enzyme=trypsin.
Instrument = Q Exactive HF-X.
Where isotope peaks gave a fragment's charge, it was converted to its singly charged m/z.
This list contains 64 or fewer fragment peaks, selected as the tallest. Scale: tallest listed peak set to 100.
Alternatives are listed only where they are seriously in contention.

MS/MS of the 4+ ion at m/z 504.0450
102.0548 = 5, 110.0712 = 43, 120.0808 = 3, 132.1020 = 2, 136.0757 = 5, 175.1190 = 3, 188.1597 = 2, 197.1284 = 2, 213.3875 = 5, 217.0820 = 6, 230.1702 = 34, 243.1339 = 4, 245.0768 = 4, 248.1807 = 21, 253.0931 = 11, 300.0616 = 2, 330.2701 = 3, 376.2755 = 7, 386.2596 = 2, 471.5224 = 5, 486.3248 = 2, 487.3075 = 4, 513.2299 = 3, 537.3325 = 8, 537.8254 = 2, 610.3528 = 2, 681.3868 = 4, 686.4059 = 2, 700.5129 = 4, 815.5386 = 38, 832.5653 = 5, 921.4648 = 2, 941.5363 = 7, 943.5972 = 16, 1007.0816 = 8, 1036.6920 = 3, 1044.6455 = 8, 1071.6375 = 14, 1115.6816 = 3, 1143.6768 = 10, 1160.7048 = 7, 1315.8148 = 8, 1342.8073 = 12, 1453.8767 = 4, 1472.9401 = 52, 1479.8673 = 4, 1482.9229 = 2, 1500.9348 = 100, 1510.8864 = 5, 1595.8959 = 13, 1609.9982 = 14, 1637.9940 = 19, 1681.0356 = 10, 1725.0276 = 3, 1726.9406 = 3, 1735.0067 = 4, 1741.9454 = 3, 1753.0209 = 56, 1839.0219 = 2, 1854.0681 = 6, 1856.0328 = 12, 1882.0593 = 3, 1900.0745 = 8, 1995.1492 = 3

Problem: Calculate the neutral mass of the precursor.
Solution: 2012.151 Da, where the mass equals 4 times (m/z − 1.00728).

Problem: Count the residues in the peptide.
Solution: Its length is 11 residues.

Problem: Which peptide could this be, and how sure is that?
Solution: [+229.1629]-LK[+229.1629]DQEAK[+229.1629]HDEL
Confidence: 0.99

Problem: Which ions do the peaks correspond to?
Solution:
102.0548	E immonium
110.0712	H immonium
132.1020	y1
217.0820	int DE-CO
230.1702	cleaved tag
243.1339	y2-H2O
245.0768	int DE
253.0931	int HD
513.2299	y4
610.3528	int K[+229.1629]HD
681.3868	int AK[+229.1629]HD
686.4059	int QEAK[+229.1629]
700.5129	b2
815.5386	b3
943.5972	b4
1007.0816	precursor++
1115.6816	a6
1143.6768	b6
1472.9401	a7
1482.9229	b7-H2O
1500.9348	b7
1609.9982	a8
1637.9940	b8
1725.0276	a9
1735.0067	b9-H2O
1753.0209	b9
1854.0681	a10
1882.0593	b10

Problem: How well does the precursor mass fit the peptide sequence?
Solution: Using the theoretical m/z of 504.0450, one obtains an error of -0.1 ppm.

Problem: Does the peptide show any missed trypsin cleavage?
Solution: 2, on the C-terminal side of K2 and K7.

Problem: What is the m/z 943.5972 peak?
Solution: Peak at m/z 943.5972, assigned b4: the first 4 residues (LKDQ), charge 1+.